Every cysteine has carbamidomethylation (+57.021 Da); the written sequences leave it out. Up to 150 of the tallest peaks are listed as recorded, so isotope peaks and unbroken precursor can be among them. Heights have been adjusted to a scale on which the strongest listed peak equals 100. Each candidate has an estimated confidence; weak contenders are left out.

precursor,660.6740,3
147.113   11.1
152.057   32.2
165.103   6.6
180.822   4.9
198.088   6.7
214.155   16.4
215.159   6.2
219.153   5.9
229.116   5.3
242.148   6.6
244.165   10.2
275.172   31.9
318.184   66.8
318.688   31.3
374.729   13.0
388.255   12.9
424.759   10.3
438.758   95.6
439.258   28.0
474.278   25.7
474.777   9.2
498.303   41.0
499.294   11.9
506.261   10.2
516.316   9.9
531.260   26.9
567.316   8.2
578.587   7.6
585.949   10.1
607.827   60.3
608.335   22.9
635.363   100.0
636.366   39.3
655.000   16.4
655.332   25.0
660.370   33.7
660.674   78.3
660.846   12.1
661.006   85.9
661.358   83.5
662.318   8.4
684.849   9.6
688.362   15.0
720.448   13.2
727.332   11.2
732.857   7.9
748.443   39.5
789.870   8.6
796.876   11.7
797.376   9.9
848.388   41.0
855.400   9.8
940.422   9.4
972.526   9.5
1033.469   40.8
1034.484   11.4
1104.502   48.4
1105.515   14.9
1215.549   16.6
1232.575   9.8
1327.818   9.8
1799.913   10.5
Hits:
#1 REIVHIQAGQCGN[Deamidated]QIGAK: 50%
#2 REIVHLQAGQCGN[Deamidated]QIGAK: 50%
Ion assignments for the first candidate: 147.113 -> y_1, 214.155 -> internal IQ-CO, 215.159 -> internal IQ-CO isotope, 242.148 -> internal IQ, 275.172 -> y_3, 318.184 -> b_5 2+, 318.688 -> b_5 2+ isotope, 374.729 -> b_6 2+, 388.255 -> y_4, 438.758 -> b_7 2+, 439.258 -> b_7 2+ isotope, 474.278 -> b_8 2+, 474.777 -> b_8 2+ isotope, 498.303 -> b_4, 499.294 -> y_5-NH3, 516.316 -> y_5, 635.363 -> b_5, 636.366 -> b_5 isotope, 655.000 -> parent-NH3 3+, 655.332 -> parent-NH3 3+ isotope, 660.674 -> parent 3+, 661.006 -> parent 3+ isotope, 688.362 -> y_7, 720.448 -> a_6, 732.857 -> b_13 2+, 748.443 -> b_6, 796.876 -> b_14 2+, 797.376 -> b_14 2+ isotope, 848.388 -> y_8, 1033.469 -> y_10, 1104.502 -> y_11, 1215.549 -> y_12-NH3, 1232.575 -> y_12

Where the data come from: The biological source of the sample is Homo sapiens. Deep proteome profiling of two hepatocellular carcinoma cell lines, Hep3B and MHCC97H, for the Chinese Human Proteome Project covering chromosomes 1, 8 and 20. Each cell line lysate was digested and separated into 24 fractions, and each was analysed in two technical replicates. Recorded for this sample: run type: fraction series; strain: Hep3B; material: cells; health: hepatocellular carcinoma; method: Q Exactive, data-dependent LC-MS/MS; fraction: fraction 1. The fragmentation method was HCD.